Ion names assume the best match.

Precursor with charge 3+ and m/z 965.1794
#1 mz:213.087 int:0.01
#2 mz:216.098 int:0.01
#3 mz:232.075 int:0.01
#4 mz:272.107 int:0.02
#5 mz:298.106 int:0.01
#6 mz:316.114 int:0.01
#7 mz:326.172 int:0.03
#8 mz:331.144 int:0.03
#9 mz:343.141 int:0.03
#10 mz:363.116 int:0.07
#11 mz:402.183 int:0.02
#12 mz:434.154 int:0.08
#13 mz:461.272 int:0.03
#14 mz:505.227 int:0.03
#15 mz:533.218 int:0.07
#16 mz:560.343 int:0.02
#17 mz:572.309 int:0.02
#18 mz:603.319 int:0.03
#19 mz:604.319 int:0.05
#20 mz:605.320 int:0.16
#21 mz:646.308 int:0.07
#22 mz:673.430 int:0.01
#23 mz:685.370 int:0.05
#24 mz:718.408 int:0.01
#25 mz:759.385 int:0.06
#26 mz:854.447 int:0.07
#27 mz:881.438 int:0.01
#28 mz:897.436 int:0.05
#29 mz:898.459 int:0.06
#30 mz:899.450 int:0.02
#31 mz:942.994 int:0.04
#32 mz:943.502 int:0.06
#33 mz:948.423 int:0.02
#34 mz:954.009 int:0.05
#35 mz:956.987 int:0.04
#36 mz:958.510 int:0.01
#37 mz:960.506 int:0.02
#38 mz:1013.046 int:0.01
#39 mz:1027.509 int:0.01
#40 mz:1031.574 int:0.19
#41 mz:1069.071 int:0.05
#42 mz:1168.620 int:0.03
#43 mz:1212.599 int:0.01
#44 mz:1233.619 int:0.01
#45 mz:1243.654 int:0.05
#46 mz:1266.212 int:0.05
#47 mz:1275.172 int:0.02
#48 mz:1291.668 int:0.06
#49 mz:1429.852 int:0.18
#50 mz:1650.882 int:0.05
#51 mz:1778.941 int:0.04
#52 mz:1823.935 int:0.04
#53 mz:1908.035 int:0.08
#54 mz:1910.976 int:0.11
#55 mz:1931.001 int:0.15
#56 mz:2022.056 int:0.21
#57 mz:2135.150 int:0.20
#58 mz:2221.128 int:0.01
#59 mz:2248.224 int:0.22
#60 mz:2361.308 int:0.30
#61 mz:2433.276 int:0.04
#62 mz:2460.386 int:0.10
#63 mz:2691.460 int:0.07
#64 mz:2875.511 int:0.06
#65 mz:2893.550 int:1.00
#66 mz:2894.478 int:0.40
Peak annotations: none made
Ranking: unidentified
Observed mass: 2892.516 Da

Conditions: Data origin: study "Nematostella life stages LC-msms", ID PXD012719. Sample species: Nematostella vectensis. Proteolytic enzyme: trypsin. Measured on Q Exactive. Charge deconvolution was applied to those fragments whose charge was readable.